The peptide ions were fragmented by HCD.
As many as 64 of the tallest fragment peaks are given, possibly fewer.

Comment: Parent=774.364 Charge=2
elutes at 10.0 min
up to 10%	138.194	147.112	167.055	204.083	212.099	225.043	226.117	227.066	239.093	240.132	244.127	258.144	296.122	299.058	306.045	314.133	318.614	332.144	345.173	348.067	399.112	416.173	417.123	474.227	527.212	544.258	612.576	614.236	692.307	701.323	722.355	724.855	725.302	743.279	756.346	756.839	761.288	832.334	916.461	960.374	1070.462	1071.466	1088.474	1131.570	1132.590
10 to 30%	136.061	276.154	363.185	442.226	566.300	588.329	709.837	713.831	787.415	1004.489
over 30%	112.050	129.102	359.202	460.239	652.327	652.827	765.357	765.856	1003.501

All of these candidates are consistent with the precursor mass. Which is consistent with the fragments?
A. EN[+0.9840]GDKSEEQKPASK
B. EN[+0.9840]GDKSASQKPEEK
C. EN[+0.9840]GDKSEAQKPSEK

Pick C, EN[+0.9840]GDKSEAQKPSEK. The b and y ions that match come to 9 for A, 9 for B and 15 for C.

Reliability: firm, 99%
Fragment annotation: 147.112: y1 | 276.154: y2 | 363.185: y3 | 460.239: y4 | 588.329: y5 | 787.415: y7 | 916.461: y8 | 1003.501: y9 | 566.300: y10^2 | 652.327: y12^2 | 709.837: y13^2 | 417.123: b4 | 761.288: b7 | 832.334: b8 | 960.374: b9 | 1088.474: b10 | 129.102: y1-18 | 258.144: y2-18 | 345.173: y3-18 | 442.226: y4-18 | 701.323: y13-17^2 | 227.066: b2-18 | 399.112: b4-18 | 527.212: b5-18 | 614.236: b6-18 | 743.279: b7-18 | 1070.462: b10-18 | 1071.466: b10-17 | 692.307: b13-18^2 | 765.357: precursor-18^2 | 765.856: precursor-17^2 | 244.127: internal DK | 296.122: internal PSE-18 | 314.133: internal PSE | 416.173: internal N[+0.9840]GDK | 652.827: y12^2 M+1